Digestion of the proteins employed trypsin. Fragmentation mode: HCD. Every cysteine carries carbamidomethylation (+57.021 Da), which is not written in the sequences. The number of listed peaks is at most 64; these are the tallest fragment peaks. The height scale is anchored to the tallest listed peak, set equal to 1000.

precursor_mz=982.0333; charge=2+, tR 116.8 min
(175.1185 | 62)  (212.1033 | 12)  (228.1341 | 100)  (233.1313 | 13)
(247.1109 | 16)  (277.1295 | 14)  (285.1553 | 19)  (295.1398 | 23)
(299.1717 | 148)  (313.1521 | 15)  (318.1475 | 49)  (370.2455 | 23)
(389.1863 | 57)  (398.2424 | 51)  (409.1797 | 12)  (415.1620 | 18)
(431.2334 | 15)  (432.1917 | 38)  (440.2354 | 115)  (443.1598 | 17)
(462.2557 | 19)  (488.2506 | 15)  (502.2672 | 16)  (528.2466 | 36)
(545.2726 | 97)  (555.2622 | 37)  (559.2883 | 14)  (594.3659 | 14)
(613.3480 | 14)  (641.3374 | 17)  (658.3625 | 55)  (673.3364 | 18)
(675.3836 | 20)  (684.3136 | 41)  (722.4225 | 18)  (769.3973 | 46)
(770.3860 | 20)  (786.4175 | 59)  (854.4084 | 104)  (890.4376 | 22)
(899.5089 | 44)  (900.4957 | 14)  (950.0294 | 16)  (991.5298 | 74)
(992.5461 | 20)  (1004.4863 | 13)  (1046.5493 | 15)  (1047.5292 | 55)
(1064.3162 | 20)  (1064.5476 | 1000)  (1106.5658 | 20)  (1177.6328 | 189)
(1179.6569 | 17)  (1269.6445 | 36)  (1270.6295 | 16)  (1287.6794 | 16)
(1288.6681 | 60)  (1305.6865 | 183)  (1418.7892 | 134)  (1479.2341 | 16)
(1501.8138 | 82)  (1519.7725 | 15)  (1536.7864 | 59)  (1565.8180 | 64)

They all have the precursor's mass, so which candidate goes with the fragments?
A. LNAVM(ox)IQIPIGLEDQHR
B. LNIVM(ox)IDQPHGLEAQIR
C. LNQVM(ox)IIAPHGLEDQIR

A
b and y ions that find a matching peak: 17 for A, 3 for B and 4 for C.

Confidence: 0.90
Assigned peaks:
- 175.12: y1
- 228.13: b2
- 247.11: int(VM(ox))
- 285.16: int(NAV)
- 299.17: b3
- 318.15: int(AVM(ox))
- 370.25: a4
- 389.19: int(M(ox)IQ)
- 398.24: b4
- 431.23: int(AVM(ox)I)
- 432.19: int(NAVM(ox))
- 440.24: y3
- 488.25: int(VM(ox)IQ)
- 502.27: int(M(ox)IQI)
- 528.25: b5-17
- 545.27: b5
- 555.26: y4
- 641.34: b6-17
- 658.36: b6
- 684.31: y5
- 722.42: b7-64
- 769.40: b7-17
- 786.42: b7
- 854.41: y7
- 899.51: b8
- 950.03: precursor-64^2+
- 1046.55: y9-18
- 1047.53: y9-17
- 1064.55: y9
- 1177.63: y10
- 1287.68: y11-18
- 1288.67: y11-17
- 1305.69: y11
- 1418.79: y12
- 1501.81: y13-64
- 1565.82: y13